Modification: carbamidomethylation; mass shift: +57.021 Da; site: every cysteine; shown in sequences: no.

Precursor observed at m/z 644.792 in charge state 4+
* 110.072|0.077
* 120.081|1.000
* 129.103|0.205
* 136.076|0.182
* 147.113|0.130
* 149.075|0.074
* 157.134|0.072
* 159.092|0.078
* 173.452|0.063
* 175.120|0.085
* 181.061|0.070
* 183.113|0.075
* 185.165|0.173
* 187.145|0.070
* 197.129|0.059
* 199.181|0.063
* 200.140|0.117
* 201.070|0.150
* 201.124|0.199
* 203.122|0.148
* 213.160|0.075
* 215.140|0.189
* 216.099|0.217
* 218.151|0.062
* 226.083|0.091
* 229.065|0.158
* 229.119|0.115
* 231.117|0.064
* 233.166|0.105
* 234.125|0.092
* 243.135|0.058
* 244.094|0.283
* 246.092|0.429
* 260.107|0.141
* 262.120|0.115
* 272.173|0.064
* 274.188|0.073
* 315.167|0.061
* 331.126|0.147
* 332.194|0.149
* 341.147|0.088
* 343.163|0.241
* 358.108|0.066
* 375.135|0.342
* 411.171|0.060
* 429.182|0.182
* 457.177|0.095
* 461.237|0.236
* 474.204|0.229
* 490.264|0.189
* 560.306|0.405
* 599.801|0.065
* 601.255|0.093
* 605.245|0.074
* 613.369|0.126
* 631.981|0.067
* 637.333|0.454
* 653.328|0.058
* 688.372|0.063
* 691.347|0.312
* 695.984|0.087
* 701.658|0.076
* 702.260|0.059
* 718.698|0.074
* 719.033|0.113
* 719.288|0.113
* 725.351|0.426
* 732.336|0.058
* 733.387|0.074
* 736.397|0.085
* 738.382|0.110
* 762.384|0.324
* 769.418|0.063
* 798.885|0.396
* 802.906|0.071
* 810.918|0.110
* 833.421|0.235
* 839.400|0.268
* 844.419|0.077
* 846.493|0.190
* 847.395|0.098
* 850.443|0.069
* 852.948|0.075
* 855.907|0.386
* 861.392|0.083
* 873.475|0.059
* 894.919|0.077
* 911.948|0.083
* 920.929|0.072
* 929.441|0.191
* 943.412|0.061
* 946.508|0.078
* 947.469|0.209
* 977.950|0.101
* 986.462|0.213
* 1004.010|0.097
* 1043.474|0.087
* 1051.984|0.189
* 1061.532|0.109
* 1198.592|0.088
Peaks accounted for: [(110.072, "Imm-H"), (120.081, "Imm-F"), (129.103, "y1-H2O"), (147.113, "y1"), (200.140, "y2-H2O"), (201.124, "y2-NH3"), (203.122, "int(VM-CO)"), (216.099, "int(NE-CO)"), (218.151, "y2"), (226.083, "int(NE-H2O)"), (229.065, "b2-NH3"), (229.119, "int(EV)"), (231.117, "int(VM)"), (234.125, "int(NF-CO)"), (244.094, "int(NE)"), (246.092, "b2"), (262.120, "int(NF)"), (315.167, "y3-NH3"), (332.194, "y3"), (343.163, "int(NEV)"), (358.108, "b3-NH3"), (375.135, "b3"), (457.177, "b4-NH3"), (461.237, "y4"), (474.204, "b4"), (560.306, "y5"), (599.801, "y11++"), (605.245, "b5"), (691.347, "y6"), (701.658, "y19+++"), (702.260, "b6-NH3"), (719.288, "b6"), (725.351, "y14++"), (762.384, "y7"), (798.885, "y15++"), (833.421, "y8"), (847.395, "y16-NH3++"), (855.907, "y16++"), (920.929, "y17-NH3++"), (929.441, "y17++"), (943.412, "b17++"), (946.508, "y9"), (977.950, "y18-NH3++"), (986.462, "y18++"), (1043.474, "y19-NH3++"), (1051.984, "y19++"), (1061.532, "y10"), (1198.592, "y11")]
Proposed sequence: MNEVMNFNFGGHHDLAAMVENAK 99%
Intensity explained: 62%; Bonds covered: 19 of 22; Observed mass: 2575.139 Da; Residues the ladder does not order: M1-N2, G10-H12

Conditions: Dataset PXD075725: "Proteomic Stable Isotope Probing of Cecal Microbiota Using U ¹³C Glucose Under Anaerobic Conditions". Sample conditions: organism: mouse cecal microbiota; treatment: 100% U-13C glucose labelling; medium: deoxygenated M9 medium with 0.3 g/L sodium thioglycolate; setting: anaerobic incubation. The sample was digested using trypsin. Acquisition: HCD on Orbitrap Fusion Lumos.